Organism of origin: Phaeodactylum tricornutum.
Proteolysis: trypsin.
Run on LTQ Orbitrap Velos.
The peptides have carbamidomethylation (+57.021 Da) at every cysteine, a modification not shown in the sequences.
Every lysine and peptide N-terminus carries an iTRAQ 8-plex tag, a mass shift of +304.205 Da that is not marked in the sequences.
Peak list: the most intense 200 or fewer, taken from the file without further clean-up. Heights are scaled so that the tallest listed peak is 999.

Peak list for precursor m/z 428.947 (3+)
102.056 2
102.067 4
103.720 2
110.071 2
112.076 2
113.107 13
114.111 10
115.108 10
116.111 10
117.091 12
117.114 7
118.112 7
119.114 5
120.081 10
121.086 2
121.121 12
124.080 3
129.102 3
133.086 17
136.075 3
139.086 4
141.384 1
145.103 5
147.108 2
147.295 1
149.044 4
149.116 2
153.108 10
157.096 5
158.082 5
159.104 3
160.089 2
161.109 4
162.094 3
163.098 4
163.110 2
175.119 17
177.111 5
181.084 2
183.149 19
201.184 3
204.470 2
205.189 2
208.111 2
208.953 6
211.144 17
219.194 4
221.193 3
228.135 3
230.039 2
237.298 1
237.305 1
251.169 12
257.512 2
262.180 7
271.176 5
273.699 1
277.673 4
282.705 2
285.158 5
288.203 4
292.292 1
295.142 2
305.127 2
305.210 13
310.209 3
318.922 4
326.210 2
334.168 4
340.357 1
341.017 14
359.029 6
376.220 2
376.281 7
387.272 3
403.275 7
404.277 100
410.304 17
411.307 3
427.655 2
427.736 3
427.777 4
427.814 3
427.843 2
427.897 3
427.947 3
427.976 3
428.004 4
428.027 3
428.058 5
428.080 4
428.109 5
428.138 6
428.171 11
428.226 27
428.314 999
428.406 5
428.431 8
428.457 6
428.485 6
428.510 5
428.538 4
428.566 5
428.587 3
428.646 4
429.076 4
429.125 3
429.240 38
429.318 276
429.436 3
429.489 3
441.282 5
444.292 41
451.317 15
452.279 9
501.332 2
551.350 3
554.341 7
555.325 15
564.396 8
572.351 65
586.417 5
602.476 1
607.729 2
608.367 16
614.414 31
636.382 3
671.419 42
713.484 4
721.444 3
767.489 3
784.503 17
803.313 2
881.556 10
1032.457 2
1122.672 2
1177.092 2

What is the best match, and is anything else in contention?
VPLVQGVLR
Est. probability: 99%
Alternative assignments: -

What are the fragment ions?
175.119 (y1), 288.203 (y2), 387.272 (y3), 444.292 (y4), 572.351 (y5), 671.419 (y6), 784.503 (y7), 881.556 (y8), 441.282 (y8^2), 404.277 (b1), 501.332 (b2), 614.414 (b3), 713.484 (b4), 271.176 (y2-NH3), 555.325 (y5-NH3), 586.417 (a3), 129.102 (internal GV-CO), 157.096 (internal GV), 183.149 (internal PL-CO), 211.144 (internal PL), 228.135 (internal VQ), 285.158 (internal VQG), 305.210 (intact tag), 113.107 (reporter ion), 114.111 (reporter ion), 115.108 (reporter ion), 116.111 (reporter ion), 117.114 (reporter ion), 118.112 (reporter ion), 119.114 (reporter ion), 121.121 (reporter ion)

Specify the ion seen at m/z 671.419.
The signal at m/z 671.419 is annotated y6: the last 6 residues (VQGVLR), charge 1+.

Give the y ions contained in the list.
y1, y2, y3, y4, y5, y6, y7 and y8.

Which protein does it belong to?
Uncharacterized protein (PTTT1_LOCUS39335, A0A8J9X6U3), residues 265 to 273.